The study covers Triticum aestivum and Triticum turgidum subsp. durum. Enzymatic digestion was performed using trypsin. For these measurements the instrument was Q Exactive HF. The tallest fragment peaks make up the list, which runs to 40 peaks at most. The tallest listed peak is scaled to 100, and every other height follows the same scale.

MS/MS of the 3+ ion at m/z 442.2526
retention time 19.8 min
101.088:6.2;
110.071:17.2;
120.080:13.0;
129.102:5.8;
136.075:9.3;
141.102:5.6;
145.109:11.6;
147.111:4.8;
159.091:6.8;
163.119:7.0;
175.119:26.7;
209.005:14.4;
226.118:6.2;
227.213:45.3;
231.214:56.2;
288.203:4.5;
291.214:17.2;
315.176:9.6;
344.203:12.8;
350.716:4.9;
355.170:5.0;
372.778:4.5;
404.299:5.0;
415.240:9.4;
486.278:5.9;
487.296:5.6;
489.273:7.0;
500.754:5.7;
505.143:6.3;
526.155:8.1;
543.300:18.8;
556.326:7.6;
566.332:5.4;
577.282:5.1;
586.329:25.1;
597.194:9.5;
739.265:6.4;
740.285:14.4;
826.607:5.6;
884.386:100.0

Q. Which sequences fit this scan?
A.
* (itraq4)-GAAAAGPVPQVSR (confidence 99%)

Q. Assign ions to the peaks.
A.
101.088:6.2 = unknown;
110.071:17.2 = unknown;
120.080:13.0 = unknown;
129.102:5.8 = unknown;
136.075:9.3 = unknown;
141.102:5.6 = unknown;
145.109:11.6 = whole tag;
147.111:4.8 = unknown;
159.091:6.8 = unknown;
163.119:7.0 = unknown;
175.119:26.7 = y1+;
209.005:14.4 = unknown;
226.118:6.2 = unknown;
227.213:45.3 = unknown;
231.214:56.2 = unknown;
288.203:4.5 = unknown;
291.214:17.2 = unknown;
315.176:9.6 = unknown;
344.203:12.8 = b3+;
350.716:4.9 = unknown;
355.170:5.0 = unknown;
372.778:4.5 = unknown;
404.299:5.0 = unknown;
415.240:9.4 = b4+;
486.278:5.9 = b5+;
487.296:5.6 = unknown;
489.273:7.0 = y4+;
500.754:5.7 = unknown;
505.143:6.3 = unknown;
526.155:8.1 = unknown;
543.300:18.8 = b6+;
556.326:7.6 = unknown;
566.332:5.4 = unknown;
577.282:5.1 = unknown;
586.329:25.1 = y5+;
597.194:9.5 = unknown;
739.265:6.4 = unknown;
740.285:14.4 = unknown;
826.607:5.6 = unknown;
884.386:100.0 = unknown